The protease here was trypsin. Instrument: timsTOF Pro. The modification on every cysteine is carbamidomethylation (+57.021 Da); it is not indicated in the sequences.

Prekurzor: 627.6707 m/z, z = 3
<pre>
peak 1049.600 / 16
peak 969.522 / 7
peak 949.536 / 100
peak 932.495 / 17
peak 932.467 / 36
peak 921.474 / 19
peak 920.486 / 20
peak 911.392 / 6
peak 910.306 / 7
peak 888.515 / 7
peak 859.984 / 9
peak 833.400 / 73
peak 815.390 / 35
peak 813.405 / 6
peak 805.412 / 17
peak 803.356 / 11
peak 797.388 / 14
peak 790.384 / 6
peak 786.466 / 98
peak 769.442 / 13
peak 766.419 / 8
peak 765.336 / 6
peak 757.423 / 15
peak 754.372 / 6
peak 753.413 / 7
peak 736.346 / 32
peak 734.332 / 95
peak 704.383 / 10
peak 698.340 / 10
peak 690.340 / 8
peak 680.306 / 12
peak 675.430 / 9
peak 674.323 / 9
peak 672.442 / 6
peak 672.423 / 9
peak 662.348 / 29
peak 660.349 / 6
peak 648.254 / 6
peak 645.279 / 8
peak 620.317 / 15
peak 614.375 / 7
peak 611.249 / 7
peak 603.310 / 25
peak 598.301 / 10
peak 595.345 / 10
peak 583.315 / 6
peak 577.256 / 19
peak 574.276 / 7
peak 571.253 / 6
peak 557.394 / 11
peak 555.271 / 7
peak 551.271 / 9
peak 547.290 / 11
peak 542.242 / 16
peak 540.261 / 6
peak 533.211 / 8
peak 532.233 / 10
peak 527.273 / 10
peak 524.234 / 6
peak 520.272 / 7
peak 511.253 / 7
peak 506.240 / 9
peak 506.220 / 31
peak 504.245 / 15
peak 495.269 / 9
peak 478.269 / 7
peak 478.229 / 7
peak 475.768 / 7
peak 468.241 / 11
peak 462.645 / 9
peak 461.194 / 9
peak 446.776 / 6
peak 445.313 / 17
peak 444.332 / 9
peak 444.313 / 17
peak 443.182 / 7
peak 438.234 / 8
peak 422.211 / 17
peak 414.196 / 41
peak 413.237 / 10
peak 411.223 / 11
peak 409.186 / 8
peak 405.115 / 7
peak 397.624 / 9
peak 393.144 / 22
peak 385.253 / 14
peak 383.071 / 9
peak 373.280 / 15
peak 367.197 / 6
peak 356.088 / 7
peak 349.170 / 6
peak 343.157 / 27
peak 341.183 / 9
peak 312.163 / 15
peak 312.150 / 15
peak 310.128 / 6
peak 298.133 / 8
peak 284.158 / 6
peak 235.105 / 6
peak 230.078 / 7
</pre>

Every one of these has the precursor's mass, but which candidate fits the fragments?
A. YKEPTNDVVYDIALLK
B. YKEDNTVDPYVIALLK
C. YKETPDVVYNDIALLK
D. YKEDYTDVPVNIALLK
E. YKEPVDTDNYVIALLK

Answer: C
Matched fragment ions of the b and y series: 4 for A, 3 for B, 9 for C, 3 for D and 4 for E.

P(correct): 0.99
Fragment annotation:
  373.280 y3+ +LLK
  444.313 y4+ +A
  557.394 y5+ +I
  672.423 y6+ +D
  786.466 y7+ +N
  949.536 y8+ +Y
  734.332 b6+
  833.400 b7+ +V
  932.467 b8+ +V
  769.442 y7-NH3+
  932.495 y8-NH3+
  504.245 b4-H2O+
  815.390 b7-H2O+
  343.157 int(NDI)
  411.223 int(PDVV)
  413.237 int(DIAL)
  414.196 int(NDIA)
  506.220 int(YNDI)